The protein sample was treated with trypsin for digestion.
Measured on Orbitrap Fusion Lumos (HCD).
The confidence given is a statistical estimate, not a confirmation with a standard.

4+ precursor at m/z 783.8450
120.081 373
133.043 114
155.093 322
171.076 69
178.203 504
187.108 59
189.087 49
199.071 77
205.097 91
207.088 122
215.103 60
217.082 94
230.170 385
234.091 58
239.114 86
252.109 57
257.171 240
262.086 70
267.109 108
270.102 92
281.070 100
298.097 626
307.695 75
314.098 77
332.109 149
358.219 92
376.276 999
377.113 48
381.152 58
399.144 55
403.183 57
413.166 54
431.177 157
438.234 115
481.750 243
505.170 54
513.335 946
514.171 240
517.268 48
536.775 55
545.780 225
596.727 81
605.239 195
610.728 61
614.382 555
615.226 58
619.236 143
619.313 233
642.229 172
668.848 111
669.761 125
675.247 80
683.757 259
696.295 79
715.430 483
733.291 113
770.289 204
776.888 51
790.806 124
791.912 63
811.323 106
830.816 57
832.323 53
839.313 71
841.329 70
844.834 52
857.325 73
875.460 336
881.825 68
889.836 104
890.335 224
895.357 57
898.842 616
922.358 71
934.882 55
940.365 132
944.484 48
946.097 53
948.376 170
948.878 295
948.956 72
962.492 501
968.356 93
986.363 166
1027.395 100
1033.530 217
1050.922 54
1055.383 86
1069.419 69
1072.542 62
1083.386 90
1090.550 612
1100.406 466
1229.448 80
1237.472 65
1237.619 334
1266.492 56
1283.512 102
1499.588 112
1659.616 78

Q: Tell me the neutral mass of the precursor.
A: Subtract 1.00728 from the m/z and multiply the result by 4: 3131.351 Da.

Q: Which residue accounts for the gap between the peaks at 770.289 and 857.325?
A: The gap is 87.036, which matches serine (S), residue mass 87.032.

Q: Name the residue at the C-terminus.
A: Lysine (K).

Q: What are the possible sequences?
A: HC[Carbamidomethyl]TDQQSENHEVDTDVFGASC[Carbamidomethyl]TTHK[TMT6plex] - high, 99%

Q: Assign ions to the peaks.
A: y1 = 376.276 | y2 = 513.335 | b2 = 298.097 | b15^2 = 898.842 | y8 = 1090.550 | y3 = 614.382 | y6 = 962.492 | y4 = 715.430 | b9 = 1100.406 | tag ion = 230.170 | immonium F = 120.081 | y5 = 875.460 | y9 = 1237.619 | b16^2+i = 948.878 | b11^2 = 683.757 | y6^2 = 481.750 | y2^2 = 257.171 | b4 = 514.171 | y9^2 = 619.313 | y8^2 = 545.780 | b15-NH3^2 = 890.335 | y7 = 1033.530 | b6 = 770.289 | b5 = 642.229 | b16^2 = 948.376 | b8 = 986.363 | int. VDTD = 431.177 | int. DTD = 332.109 | b10^2 = 619.236 | b13^2 = 790.806 | y5^2 = 438.234 | immonium C(cam) = 133.043 | b12^2 = 733.291 | y10^2 = 668.848 | int. HE = 267.109 | b15-H2O^2 = 889.836 | int. TD = 217.082 | b8-H2O = 968.356 | a2 = 270.102 | y4^2 = 358.219 | int. FG = 205.097 | b9-NH3 = 1083.386 | int. TH = 239.114 | b11-NH3^2 = 675.247 | int. DTD-H2O = 314.098 | int. TD-H2O = 199.071 | y3^2 = 307.695 | b7 = 857.325 | b7-H2O = 839.313 | int. C[Carbamidomethyl]T = 262.086 | b14^2 = 841.329 | b10 = 1237.472 | y8-H2O = 1072.542 | b10-NH3^2 = 610.728 | int. VD = 215.103 | int. VD-CO = 187.108 | int. C[Carbamidomethyl]T-CO = 234.091 | int. ENH = 381.152 | int. NH = 252.109 | b3 = 399.144 | y8-H2O^2 = 536.775 | int. C[Carbamidomethyl]TDQ = 505.170 | b14-H2O^2 = 832.323 | y12^2 = 776.888 | int. TD-CO = 189.087 | int. C[Carbamidomethyl]TD = 377.113 | y7^2 = 517.268 | y6-H2O = 944.484

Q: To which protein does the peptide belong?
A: RAB7A-interacting MON1-CCZ1 complex subunit 1 (Rimoc1, Q8BR90), residues 224 to 248.

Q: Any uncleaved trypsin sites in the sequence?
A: Zero.

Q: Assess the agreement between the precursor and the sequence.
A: Calc. m/z 783.8451, error -0.1 ppm.